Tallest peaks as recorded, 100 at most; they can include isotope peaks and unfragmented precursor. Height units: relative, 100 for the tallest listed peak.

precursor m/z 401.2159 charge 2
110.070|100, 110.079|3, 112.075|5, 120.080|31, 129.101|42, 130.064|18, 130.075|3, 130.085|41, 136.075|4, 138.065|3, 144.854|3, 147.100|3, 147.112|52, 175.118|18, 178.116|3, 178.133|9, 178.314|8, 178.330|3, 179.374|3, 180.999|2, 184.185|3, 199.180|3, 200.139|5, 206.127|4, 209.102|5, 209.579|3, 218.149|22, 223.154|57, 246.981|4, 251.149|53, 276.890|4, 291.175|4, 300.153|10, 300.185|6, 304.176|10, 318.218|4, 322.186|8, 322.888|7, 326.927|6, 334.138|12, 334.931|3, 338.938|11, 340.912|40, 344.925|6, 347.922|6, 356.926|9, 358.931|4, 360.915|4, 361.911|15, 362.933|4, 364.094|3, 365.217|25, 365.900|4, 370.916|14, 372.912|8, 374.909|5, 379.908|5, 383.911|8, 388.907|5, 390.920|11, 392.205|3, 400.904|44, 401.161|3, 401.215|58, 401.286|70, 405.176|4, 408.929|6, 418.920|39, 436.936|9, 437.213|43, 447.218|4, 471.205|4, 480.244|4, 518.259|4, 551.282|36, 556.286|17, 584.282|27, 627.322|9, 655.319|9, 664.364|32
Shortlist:
#1 HLADFAK (prob. 99%)
Mods: none
Calculated mass: 800.4181 Da
Bonds covered: 6 of 6
Neutral mass: 800.417 Da
Residues whose order the peaks leave open: none
Ions assigned: 110.070 (imm(H)), 401.215 (prec(2+)), 223.154 (a2), 251.149 (b2), 147.112 (y1), 437.213 (b4), 129.101 (y1-H2O), 130.085 (y1-NH3), 551.282 (y5), 664.364 (y6), 120.080 (imm(F)), 584.282 (b5), 365.217 (y3), 218.149 (y2), 556.286 (a5), 334.138 (int ADF), 300.153 (int LAD), 304.176 (b3-H2O), 655.319 (b6), 627.322 (a6), 322.186 (b3), 200.139 (y2-H2O), 480.244 (y4), 405.176 (int ADFA), 392.205 (prec-H2O(2+))

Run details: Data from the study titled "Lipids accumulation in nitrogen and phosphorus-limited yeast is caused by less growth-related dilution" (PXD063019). Organisms in this study: Yarrowia lipolytica and Rhodotorula toruloides. Proteolysis: trypsin. Fragmentation | HCD.